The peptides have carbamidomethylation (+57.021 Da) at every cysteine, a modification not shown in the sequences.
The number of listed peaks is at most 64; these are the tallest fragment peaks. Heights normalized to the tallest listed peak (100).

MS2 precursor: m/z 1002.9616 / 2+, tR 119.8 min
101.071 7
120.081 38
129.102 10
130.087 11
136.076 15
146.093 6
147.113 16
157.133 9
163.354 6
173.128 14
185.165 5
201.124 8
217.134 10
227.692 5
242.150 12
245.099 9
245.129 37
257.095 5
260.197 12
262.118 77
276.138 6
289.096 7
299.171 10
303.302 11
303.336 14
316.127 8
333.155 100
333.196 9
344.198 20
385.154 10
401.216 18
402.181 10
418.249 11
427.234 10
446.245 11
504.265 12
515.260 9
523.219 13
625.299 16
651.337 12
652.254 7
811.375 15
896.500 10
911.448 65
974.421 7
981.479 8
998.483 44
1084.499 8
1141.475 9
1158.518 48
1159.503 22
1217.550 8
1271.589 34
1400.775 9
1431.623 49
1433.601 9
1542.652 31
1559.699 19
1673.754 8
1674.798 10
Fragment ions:
* 147.113 = y1
* 260.197 = y2
* 504.265 = y4
* 651.337 = y5
* 911.448 = y7
* 998.483 = y8
* 1158.518 = y9
* 1271.589 = y10
* 1431.623 = y11
* 1559.699 = y12
* 262.118 = b2
* 333.155 = b3
* 446.245 = b4
* 129.102 = y1-H2O
* 130.087 = y1-NH3
* 1141.475 = y9-NH3
* 1542.652 = y12-NH3
* 316.127 = b3-NH3
* 242.150 = int LQ
* 289.096 = int QC
* 299.171 = int NAL
* 402.181 = int LQC
* 515.260 = int LQCL
* 523.219 = int PYFD
* 101.071 = immonium Q
* 120.081 = immonium F
* 136.076 = immonium Y
Matches:
#1 FNALQCLCSPYFDELK (0.99)
Monoisotopic mass: 2003.9121 Da | Mass error: -1.7 ppm | Share of listed intensity explained: 66% | Precursor neutral mass: 2003.909 Da

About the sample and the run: Digestion of the proteins employed trypsin. The method of fragmentation was HCD.